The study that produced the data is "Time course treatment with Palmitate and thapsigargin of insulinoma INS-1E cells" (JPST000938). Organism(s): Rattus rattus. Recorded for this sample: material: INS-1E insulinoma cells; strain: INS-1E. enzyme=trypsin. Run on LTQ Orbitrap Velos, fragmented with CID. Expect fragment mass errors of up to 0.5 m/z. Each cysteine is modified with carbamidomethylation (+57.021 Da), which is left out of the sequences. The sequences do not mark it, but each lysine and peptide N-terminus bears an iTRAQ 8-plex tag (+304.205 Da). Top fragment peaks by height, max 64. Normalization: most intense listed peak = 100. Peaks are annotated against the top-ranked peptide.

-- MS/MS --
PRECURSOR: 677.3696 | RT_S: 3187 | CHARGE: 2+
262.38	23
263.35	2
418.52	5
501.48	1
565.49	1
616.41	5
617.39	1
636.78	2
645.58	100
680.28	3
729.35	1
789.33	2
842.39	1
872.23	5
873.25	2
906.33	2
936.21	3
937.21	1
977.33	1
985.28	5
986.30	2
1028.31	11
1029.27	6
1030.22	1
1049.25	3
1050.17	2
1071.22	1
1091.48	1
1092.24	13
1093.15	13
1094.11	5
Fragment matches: 262.38 y2 +SR, 936.21 y8, 680.28 b3 +LM[+15.9949]D, 1092.24 b7, 937.21 y8 13C
Sequences that fit:
1. LM[+15.9949]DLLADSR - firm
Chemical formula: C50[13C]7H100N15[15N]O19S
Monoisotopic mass: 1352.7277 Da
Mass error: -2.2 ppm
Explained intensity: 19%
Precursor neutral mass: 1352.725 Da